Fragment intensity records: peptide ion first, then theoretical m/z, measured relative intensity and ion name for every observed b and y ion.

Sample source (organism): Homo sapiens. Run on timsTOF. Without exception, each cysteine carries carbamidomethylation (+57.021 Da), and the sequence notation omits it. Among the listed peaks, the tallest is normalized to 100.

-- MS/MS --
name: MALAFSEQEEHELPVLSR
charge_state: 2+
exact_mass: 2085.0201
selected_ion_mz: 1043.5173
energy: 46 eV
M/Z,RelativeIntensity (%),label
262.151,54,y2
571.356,30,y5
813.483,100,y7
950.542,26,y8
1079.584,26,y9
1208.627,56,y10
1336.686,48,y11

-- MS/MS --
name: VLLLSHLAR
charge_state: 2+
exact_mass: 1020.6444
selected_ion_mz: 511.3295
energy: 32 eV
M/Z,RelativeIntensity (%),label
213.160,18,b2
246.156,14,y2
326.244,17,b3
359.240,8,y3
439.328,5,b4
496.299,55,y4
526.360,4,b5
583.331,51,y5
663.419,8,b6
696.415,89,y6
776.503,3,b7
809.499,100,y7
922.583,15,y8

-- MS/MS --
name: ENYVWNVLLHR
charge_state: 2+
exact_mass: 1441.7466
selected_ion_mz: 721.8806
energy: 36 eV
M/Z,RelativeIntensity (%),label
244.093,26,b2
312.178,28,y2
407.156,81,b3
425.262,29,y3
506.225,28,b4
538.346,42,y4
637.414,25,y5
692.304,24,b5
751.457,75,y6
806.347,14,b6
905.415,39,b7
937.537,100,y7
1018.499,14,b8
1036.605,18,y8
1131.583,20,b9
1199.668,24,y9

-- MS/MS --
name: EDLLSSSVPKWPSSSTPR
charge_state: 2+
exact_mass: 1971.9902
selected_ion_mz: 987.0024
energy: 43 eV
M/Z,RelativeIntensity (%),label
471.245,39,b4
547.283,98,y5
645.309,59,b6
732.341,50,b7
831.409,100,b8
917.448,83,y8
1142.595,52,y10
1241.664,27,y11

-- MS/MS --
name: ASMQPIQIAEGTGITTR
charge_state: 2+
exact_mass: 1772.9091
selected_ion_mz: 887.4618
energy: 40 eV
M/Z,RelativeIntensity (%),label
290.117,73,b3
377.214,49,y3
418.175,86,b4
490.298,69,y4
515.228,47,b5
547.320,28,y5
628.312,44,b6
648.367,53,y6
705.389,66,y7
756.371,47,b7
834.432,22,y8
869.455,43,b8
905.469,40,y9
940.492,45,b9
1018.553,82,y10
1069.535,28,b10
1126.556,50,b11
1146.611,41,y11
1227.604,25,b12
1259.695,85,y12
1356.748,100,y13

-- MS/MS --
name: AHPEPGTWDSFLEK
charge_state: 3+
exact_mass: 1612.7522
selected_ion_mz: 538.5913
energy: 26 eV
M/Z,RelativeIntensity (%),label
266.629,46,b5²⁺
312.174,42,y5²⁺
389.239,38,y3
435.199,54,b4
462.727,93,y7²⁺
496.217,76,b9²⁺
513.251,93,y8²⁺
532.251,74,b5
536.308,35,y4
539.733,46,b10²⁺
589.273,32,b6
590.288,60,y10²⁺
623.340,98,y5
669.809,85,b12²⁺
690.321,91,b7
738.367,100,y6
924.446,49,y7
1082.515,24,y9
1179.568,29,y10

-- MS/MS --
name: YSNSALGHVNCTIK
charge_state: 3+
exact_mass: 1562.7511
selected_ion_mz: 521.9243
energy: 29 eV
M/Z,RelativeIntensity (%),label
251.103,10,b2
260.197,5,y2
361.245,18,y3
365.146,6,b3
436.226,22,y7²⁺
452.178,12,b4
464.737,23,y8²⁺
465.227,10,b9²⁺
521.275,16,y4
521.279,16,y9²⁺
522.249,11,b10²⁺
556.798,24,y10²⁺
600.314,46,y11²⁺
602.264,9,b11²⁺
635.318,34,y5
636.299,6,b6
652.788,12,b12²⁺
657.335,68,y12²⁺
700.851,100,y13²⁺
734.387,38,y6
871.445,18,y7
928.467,66,y8
929.448,7,b9
1041.551,13,y9
1112.588,13,y10
1199.620,11,y11
1203.521,7,b11

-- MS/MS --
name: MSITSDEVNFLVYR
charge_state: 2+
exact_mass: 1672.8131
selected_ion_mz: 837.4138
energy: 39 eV
M/Z,RelativeIntensity (%),label
219.080,50,b2
332.164,49,b3
338.182,26,y2
433.212,80,b4
437.251,100,y3
550.335,32,y4
635.271,33,b6
697.403,43,y5
764.313,28,b7
811.446,58,y6
863.382,63,b8
910.515,38,y7
977.424,43,b9
1039.557,23,y8
1124.493,17,b10
1154.584,31,y9
1241.616,43,y10
1342.664,36,y11
1455.748,26,y12

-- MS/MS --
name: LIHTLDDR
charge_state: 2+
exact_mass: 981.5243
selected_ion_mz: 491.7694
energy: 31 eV
M/Z,RelativeIntensity (%),label
290.146,56,y2
364.234,24,b3
405.173,20,y3
518.257,34,y4
619.305,37,y5
693.393,7,b6
756.363,100,y6
808.420,13,b7
869.448,12,y7

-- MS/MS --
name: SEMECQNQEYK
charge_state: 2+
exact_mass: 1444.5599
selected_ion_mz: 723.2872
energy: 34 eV
M/Z,RelativeIntensity (%),label
310.176,98,y2
348.122,47,b3
439.219,80,y3
567.277,83,y4
681.320,100,y5
765.254,55,b6
809.379,57,y6
879.297,82,b7
969.409,80,y7
1098.452,54,y8
1229.493,43,y9

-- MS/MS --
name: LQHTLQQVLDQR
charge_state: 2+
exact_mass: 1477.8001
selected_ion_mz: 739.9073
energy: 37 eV
M/Z,RelativeIntensity (%),label
242.150,51,b2
303.178,93,y2
379.209,69,b3
418.204,40,y3
480.257,56,b4
531.289,67,y4
593.341,100,b5
630.357,27,y5
721.399,43,b6
758.416,32,y6
849.458,64,b7
886.474,65,y7
948.526,25,b8
999.558,28,y8
1061.610,28,b9
1100.606,41,y9
1176.637,38,b10
1237.665,39,y10

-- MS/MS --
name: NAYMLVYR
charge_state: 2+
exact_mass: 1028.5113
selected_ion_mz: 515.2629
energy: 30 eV
M/Z,RelativeIntensity (%),label
338.182,29,y2
349.151,95,b3
437.251,95,y3
550.335,83,y4
593.275,100,b5
681.375,61,y5
844.439,38,y6
855.407,30,b7
915.476,57,y7

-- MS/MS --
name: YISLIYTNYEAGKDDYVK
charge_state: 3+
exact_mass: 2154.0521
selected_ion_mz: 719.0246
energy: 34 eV
M/Z,RelativeIntensity (%),label
246.181,4,y2
277.155,19,b2
364.187,16,b3
409.245,8,y3
412.711,2,y7²⁺
448.230,7,y8²⁺
477.271,15,b4
512.751,2,y9²⁺
524.271,8,y4
590.355,8,b5
594.283,3,y10²⁺
639.298,5,y5
651.304,13,y11²⁺
701.828,16,y12²⁺
753.418,2,b6
767.393,5,y6
783.360,46,y13²⁺
816.401,2,b14²⁺
824.415,11,y7
839.902,38,y14²⁺
854.466,1,b7
873.915,1,b15²⁺
895.452,16,y8
896.444,16,y15²⁺
939.960,100,y16²⁺
968.509,2,b8
996.502,11,y17²⁺
1024.495,12,y9
1131.572,1,b9
1187.558,6,y10
1260.615,1,b10
1301.601,7,y11
1331.652,1,b11
1402.649,4,y12
1565.712,4,y13
1678.796,1,y14